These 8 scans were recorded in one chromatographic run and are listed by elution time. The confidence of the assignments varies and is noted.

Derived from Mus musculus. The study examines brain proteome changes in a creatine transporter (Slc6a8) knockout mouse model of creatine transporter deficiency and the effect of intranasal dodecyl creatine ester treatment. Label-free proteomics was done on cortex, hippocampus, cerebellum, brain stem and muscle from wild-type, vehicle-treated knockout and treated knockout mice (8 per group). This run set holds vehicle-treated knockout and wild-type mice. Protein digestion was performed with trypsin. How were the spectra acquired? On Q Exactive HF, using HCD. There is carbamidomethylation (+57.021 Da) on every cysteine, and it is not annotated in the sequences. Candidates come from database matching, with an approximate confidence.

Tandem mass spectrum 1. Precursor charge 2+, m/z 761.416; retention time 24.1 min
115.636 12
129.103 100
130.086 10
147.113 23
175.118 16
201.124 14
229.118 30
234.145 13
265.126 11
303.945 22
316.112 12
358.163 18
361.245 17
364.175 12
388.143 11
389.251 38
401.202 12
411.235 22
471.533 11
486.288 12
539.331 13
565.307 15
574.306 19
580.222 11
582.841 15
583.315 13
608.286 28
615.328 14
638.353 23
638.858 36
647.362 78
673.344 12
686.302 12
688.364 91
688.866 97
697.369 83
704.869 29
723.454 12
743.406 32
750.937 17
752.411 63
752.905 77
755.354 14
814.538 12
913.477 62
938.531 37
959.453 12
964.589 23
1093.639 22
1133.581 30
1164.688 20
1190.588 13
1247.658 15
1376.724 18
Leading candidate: none found
Precursor neutral mass: 1520.817 Da

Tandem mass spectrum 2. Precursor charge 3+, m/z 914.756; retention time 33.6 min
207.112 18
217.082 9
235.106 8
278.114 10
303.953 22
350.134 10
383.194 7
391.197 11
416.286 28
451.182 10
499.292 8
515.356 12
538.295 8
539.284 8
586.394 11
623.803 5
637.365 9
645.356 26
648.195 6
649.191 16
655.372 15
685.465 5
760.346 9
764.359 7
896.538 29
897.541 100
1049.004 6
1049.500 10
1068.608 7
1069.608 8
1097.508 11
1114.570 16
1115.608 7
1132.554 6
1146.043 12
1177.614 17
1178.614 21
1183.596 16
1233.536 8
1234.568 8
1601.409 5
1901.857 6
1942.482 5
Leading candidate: SFDTPPPPM[Oxidation]DEKHNYYTSISKDR via the M+1 peak
Est. probability: 0.85
Elemental formula: C120H177N31O41S
Calculated monoisotopic mass: 2740.2439 Da
Source protein: Phosphoglycerate mutase 2 (Pgam2, O70250)
Taxon: Mus musculus
Precursor neutral mass: 2741.246 Da (M+1 peak)
Order not fixed by the main ion series: S1-F2, P7-H13, Y15-R23
Ion assignments:
- 207.11: a2
- 235.11: b2
- 350.13: b3
- 451.18: b4
- 623.80: y10++
- 1049.00: y17++
- 1049.50: y17++ M+1
- 1097.51: y18++
- 1132.55: y9
- 1146.04: y19++

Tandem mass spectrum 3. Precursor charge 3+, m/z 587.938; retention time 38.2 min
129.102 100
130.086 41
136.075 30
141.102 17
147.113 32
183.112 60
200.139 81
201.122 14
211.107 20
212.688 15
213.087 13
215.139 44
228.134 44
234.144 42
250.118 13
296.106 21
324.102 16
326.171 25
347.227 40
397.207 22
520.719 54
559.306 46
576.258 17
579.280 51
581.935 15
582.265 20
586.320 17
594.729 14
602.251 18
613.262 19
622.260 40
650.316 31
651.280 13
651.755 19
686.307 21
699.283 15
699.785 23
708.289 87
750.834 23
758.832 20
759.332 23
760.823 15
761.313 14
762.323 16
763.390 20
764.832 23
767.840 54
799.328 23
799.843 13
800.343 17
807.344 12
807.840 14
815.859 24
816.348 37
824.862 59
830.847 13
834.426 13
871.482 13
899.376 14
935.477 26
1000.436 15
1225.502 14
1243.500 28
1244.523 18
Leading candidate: LNYKPQEEYPDLSK + a calcium ion in place of two protons (+37.947 Da) (site open)
Est. probability: 0.90
Source protein: Creatine kinase M-type (Ckm, P07310)
Taxon: Mus musculus
Precursor neutral mass: 1760.792 Da
Ion assignments:
- 129.10: y1-H2O
- 130.09: y1-NH3
- 136.08: immonium Y
- 147.11: y1
- 183.11: int. LS-H2O
- 200.14: a2
- 201.12: int. LS
- 211.11: b2-NH3
- 213.09: int. PD
- 228.13: b2
- 234.14: y2
- 326.17: int. PDL
- 347.23: y3
- 520.72: b8++
- 559.31: y5
- 581.94: precursor-H2O+++
- 582.27: precursor-NH3+++
- 602.25: b9++
- 622.26: y10++
- 686.31: y11++
- 699.28: b11-H2O++
- 699.79: b11-H2O++ M+1
- 708.29: b11++
- 758.83: y12-H2O++
- 759.33: y12-NH3++
- 764.83: b12++
- 767.84: y12++
- 799.84: b13-NH3++
- 800.34: b13-NH3++ M+1
- 815.86: y13-H2O++
- 816.35: y13-NH3++
- 824.86: y13++
- 1225.50: y10-H2O
- 1243.50: y10

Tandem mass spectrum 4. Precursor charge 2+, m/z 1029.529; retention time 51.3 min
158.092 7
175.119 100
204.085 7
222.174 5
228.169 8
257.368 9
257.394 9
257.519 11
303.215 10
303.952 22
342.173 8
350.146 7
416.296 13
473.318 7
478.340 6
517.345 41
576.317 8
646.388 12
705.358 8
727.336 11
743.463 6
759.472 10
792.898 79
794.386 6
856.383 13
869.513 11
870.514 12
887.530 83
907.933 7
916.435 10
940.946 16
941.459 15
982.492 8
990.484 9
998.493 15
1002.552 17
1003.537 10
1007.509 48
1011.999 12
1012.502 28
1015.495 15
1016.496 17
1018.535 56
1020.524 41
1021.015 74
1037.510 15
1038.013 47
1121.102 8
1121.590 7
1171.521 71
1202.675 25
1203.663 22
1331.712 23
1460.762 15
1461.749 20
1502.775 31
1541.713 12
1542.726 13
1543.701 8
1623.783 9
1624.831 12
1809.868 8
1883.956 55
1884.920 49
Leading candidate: VKNAYEESLDQLETLKR, carrying a sodium ion in place of a proton (+21.982 Da) at an undetermined site
Est. probability: 0.90
Source protein: Myosin-4 (Myh4, Q5SX39)
Taxon: Mus musculus
Precursor neutral mass: 2057.043 Da
Ion assignments:
- 158.09: y1-NH3
- 175.12: y1
- 228.17: b2
- 303.22: y2
- 416.30: y3
- 517.35: y4
- 576.32: b5
- 646.39: y5
- 727.34: b6
- 759.47: y6
- 856.38: b7
- 869.51: y7-H2O
- 870.51: y7-NH3
- 887.53: y7
- 1002.55: y8
- 1020.52: precursor-H2O++
- 1021.02: precursor-NH3++
- 1171.52: b10
- 1202.68: y10
- 1331.71: y11
- 1541.71: b13
- 1542.73: b13 M+1
- 1883.96: b16

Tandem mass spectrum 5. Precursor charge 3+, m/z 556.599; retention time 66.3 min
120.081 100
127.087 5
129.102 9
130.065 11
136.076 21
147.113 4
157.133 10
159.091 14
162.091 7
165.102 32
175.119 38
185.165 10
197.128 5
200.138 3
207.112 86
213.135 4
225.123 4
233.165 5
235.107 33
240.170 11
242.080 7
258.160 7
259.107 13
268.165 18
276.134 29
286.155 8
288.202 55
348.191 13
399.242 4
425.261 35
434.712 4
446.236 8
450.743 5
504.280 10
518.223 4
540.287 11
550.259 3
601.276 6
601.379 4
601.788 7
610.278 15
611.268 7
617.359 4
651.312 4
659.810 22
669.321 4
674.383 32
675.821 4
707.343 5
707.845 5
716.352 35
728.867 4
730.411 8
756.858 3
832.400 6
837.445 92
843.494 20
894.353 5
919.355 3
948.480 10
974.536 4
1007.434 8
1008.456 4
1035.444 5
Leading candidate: SFLVWVNEEDHLR with an aluminium ion in place of three protons (+23.958 Da); the site is not settled
Est. probability: 0.90
Source protein: Creatine kinase M-type (Ckm, P07310)
Taxon: Mus musculus
Precursor neutral mass: 1666.775 Da
Ion assignments:
- 120.08: immonium F
- 159.09: immonium W
- 175.12: y1
- 207.11: a2
- 213.14: y3++
- 235.11: b2
- 258.16: int. VW-CO
- 286.16: int. VW
- 288.20: y2
- 348.19: b3
- 399.24: int. LVW
- 425.26: y3
- 518.22: y8++
- 540.29: y4
- 611.27: y9++
- 651.31: y5-H2O
- 669.32: y5
- 919.36: y7-NH3
- 1035.44: y8

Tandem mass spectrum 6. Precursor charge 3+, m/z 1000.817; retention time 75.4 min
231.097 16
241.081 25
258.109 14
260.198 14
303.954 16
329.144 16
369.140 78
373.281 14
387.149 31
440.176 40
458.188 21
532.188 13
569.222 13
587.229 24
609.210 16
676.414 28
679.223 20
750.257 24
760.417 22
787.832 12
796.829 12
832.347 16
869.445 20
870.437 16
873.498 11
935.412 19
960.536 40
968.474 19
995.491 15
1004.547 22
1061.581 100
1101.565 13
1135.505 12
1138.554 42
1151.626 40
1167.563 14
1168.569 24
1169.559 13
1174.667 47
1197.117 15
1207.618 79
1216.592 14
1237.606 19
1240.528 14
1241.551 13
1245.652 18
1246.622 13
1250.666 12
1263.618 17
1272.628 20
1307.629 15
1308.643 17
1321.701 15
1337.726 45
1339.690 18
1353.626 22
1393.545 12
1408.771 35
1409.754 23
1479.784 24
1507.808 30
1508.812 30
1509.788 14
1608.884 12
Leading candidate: EEQAEPDGTEVADKAAYLTSLNSADLLK, carrying a sodium ion in place of a proton (+21.982 Da) at an undetermined site
Est. probability: 0.90
Source protein: Myosin-4 (Myh4, Q5SX39)
Taxon: Mus musculus
Precursor neutral mass: 2999.429 Da
Ion assignments:
- 231.10: a2
- 241.08: b2-H2O
- 258.11: int. EQ
- 260.20: y2
- 329.14: int. EQA
- 369.14: b3-H2O
- 373.28: y3
- 387.15: b3
- 440.18: b4-H2O
- 458.19: b4
- 569.22: b5-H2O
- 587.23: b5
- 760.42: y7
- 787.83: b15-H2O++
- 796.83: b15++
- 832.35: b16++
- 873.50: y8
- 960.54: y9
- 1061.58: y10
- 1101.57: y21++
- 1174.67: y11
- 1207.62: y23++
- 1263.62: y24-NH3++
- 1307.63: y25++
- 1337.73: y12
- 1393.55: b13
- 1408.77: y13
- 1479.78: y14

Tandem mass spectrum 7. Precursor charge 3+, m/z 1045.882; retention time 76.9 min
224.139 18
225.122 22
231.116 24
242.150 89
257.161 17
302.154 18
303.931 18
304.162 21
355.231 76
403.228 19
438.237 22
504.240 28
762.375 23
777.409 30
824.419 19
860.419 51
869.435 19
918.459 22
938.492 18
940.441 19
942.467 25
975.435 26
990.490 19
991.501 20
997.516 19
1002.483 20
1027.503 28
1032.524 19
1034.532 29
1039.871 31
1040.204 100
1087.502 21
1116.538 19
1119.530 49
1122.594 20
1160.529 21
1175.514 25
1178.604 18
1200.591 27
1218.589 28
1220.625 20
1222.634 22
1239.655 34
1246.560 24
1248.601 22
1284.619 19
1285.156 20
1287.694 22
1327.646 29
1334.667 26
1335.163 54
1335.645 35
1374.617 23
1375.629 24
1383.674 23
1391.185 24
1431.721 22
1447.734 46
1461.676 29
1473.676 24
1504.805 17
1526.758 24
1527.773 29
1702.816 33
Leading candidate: QLLLTADDRVNPCIGGVILFHETLYQK and a sodium ion in place of a proton (+21.982 Da), position not fixed by the fragments
Est. probability: 0.40
Precursor neutral mass: 3134.624 Da
Ion assignments:
- 224.14: b2-H2O
- 225.12: b2-NH3
- 242.15: b2
- 257.16: y2-H2O
- 355.23: b3
- 438.24: y3
- 940.44: y7
- 1039.87: precursor-H2O+++
- 1040.20: precursor-NH3+++
- 1087.50: y8
- 1200.59: y9
- 1222.63: b11-NH3
- 1239.66: b11
- 1248.60: y21++
- 1284.62: b23-NH3++
- 1334.67: y23++
- 1335.16: y23++ M+1
- 1391.19: y24++
- 1447.73: y25++
- 1526.76: y13
- 1527.77: y13 M+1

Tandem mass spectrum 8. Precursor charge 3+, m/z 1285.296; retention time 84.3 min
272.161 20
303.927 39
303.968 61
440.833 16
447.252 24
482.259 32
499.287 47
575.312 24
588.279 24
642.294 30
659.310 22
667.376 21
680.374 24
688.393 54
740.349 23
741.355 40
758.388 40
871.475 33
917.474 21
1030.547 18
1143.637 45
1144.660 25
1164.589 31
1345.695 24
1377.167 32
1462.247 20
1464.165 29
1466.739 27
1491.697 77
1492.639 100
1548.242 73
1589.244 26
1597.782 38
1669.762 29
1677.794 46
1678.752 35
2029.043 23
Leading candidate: GITNLCVIGGDGSLTGADTFRSEWSDLLNDLQKDGK via the M+1 peak
Est. probability: 0.90
Elemental formula: C164H262N46O59S
Calculated monoisotopic mass: 3851.8636 Da
Source protein: ATP-dependent 6-phosphofructokinase, muscle type (Pfkm, P47857)
Taxon: Mus musculus
Precursor neutral mass: 3852.866 Da (M+1 peak)
Order not fixed by the main ion series: G1-T3, N4-L5, G9-D11, G12-W24, S25-D26, N29-D30, K33-K36
Ion assignments:
- 272.16: b3
- 447.25: y4
- 482.26: b5-NH3
- 499.29: b5
- 575.31: y5
- 642.29: b6-NH3
- 659.31: b6
- 688.39: y6
- 741.36: b7-NH3
- 758.39: b7
- 871.48: b8
- 917.47: y8
- 1030.55: y9
- 1143.64: y10
- 1345.70: y12
- 1377.17: y25++
- 1491.70: y28++
- 1548.24: y29++
- 1589.24: y30-NH3++
- 1597.78: y30++
- 1677.79: y31++